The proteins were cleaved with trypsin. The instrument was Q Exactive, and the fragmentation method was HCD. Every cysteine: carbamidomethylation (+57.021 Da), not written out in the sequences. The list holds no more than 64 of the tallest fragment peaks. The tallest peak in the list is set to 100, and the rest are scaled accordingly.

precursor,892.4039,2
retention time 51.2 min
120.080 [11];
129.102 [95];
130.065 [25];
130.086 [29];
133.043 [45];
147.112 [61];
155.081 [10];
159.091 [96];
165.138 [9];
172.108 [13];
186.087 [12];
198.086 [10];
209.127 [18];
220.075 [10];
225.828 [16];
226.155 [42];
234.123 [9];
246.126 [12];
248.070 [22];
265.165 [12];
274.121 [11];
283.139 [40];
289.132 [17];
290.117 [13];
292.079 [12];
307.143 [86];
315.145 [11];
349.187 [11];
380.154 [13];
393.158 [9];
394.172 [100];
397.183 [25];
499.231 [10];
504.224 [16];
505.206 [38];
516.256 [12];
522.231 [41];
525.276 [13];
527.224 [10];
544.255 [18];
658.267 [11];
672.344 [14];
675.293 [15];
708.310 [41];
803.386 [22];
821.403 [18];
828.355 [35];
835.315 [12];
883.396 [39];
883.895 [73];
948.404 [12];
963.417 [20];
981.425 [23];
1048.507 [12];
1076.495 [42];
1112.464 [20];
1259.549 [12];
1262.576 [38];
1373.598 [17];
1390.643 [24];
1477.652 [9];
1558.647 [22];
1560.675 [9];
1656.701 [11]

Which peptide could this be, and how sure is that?
KPGQNFMCLWQSCK
Assignment confidence: secure

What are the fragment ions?
394.17 -> y3 | 159.09 -> immonium W | 129.10 -> y1-H2O | 307.14 -> y2 | 883.90 -> prec-NH3(2+) | 147.11 -> y1 | 133.04 -> immonium C(cam) | 226.16 -> b2 | 1076.50 -> b9 | 708.31 -> y5 | 522.23 -> y4 | 283.14 -> PGQ internal | 883.40 -> prec-H2O(2+) | 1262.58 -> b10 | 505.21 -> y4-NH3 | 828.36 -> y13(2+) | 130.09 -> y1-NH3 | 397.18 -> PGQN internal | 1390.64 -> b11 | 981.43 -> y7 | 803.39 -> b7 | 248.07 -> SC internal | 1558.65 -> y12 | 1112.46 -> y8 | 963.42 -> b8 | 821.40 -> y6 | 209.13 -> b2-NH3 | 289.13 -> y2-H2O | 1373.60 -> y10 | 504.22 -> y4-H2O | 675.29 -> PGQNFM internal | 672.34 -> b6 | 290.12 -> y2-NH3 | 525.28 -> b5 | 246.13 -> CL-CO internal | 292.08 -> MC internal | 1048.51 -> a9 | 1259.55 -> y9 | 186.09 -> GQ internal | 265.17 -> b3-H2O | 274.12 -> CL internal | 120.08 -> immonium F | 315.15 -> WQ internal | 155.08 -> PG internal | 220.08 -> SC-CO internal | 1477.65 -> b12 | 393.16 -> NFM internal